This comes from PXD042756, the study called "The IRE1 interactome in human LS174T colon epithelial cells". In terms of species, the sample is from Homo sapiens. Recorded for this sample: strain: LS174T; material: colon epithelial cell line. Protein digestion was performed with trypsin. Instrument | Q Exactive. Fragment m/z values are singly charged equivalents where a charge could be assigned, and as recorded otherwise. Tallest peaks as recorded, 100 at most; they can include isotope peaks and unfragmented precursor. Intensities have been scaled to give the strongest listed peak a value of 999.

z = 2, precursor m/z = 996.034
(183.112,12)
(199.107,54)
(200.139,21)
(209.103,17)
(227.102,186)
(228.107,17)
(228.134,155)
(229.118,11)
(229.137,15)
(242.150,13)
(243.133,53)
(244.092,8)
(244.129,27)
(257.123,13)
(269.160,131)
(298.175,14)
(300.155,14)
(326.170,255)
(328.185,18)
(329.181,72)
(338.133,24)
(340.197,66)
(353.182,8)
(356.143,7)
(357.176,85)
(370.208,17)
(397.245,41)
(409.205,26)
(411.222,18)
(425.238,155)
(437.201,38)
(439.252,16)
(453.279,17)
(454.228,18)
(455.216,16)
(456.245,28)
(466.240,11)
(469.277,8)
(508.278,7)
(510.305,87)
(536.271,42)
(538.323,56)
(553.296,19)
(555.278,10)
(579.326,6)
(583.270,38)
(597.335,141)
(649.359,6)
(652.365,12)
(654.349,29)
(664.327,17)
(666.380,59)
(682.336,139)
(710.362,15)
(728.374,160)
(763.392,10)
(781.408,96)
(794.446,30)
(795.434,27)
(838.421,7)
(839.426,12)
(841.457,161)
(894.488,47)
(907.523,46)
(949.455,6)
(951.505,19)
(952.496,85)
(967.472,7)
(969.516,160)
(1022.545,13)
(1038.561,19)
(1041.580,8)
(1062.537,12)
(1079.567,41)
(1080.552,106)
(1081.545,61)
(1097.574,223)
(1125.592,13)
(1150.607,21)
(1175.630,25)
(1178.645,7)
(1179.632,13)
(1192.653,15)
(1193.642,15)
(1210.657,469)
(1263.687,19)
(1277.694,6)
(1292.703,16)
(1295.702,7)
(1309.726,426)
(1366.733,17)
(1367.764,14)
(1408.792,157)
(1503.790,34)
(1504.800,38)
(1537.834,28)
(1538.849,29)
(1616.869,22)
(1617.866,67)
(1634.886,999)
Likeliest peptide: GGLEPEVVLQQLMSGLAHL - 99%
Theoretical neutral mass: 1990.0557 Da
Share of listed intensity explained: 87%
Bond coverage: 15 of 18
Protein match: Serine/threonine-protein kinase/endoribonuclease IRE2 (ERN2, Q76MJ5)
Location: 610-628
Peak identities:
ion	m/z
y15	1634.886
y11	1210.657
y12	1309.726
int PEV	326.170
y10	1097.574
int EP	227.102
y8	841.457
y7	728.374
y9	969.516
y13	1408.792
b3	228.134
int PEVV	425.238
y6	597.335
b7	682.336
y2	269.160
y10-NH3	1080.552
b8	781.408
y5	510.305
b4	357.176
y9-NH3	952.496
a4	329.181
y15-NH3	1617.866
y3	340.197
int PEVVLQ	666.380
int PEVVL	538.323
int EP-CO	199.107
int LE	243.133
b9	894.488
y10-H2O	1079.567
b6	583.270
y14 iso1	1538.849
y14	1537.834
int EPE-H2O	338.133
y15-H2O	1616.869
b11	1150.607
a3	200.139
b12	1263.687
y9-H2O	951.505
b5	454.228
int EVV	328.185
y4	453.279
int LQQ	370.208
int AH	209.103
b7-H2O	664.327
int EP iso1	228.107
int EPEV	455.216
y12-NH3	1292.703
y7-H2O	710.362
y11-H2O	1192.653
b3 iso1	229.137
int GLE	300.155
int LQ	242.150
b10	1022.545
int QQ	257.123
int EV	229.118
b8-H2O	763.392
a6	555.278
int VLQQ	469.277
int EPE	356.143
y6-H2O	579.326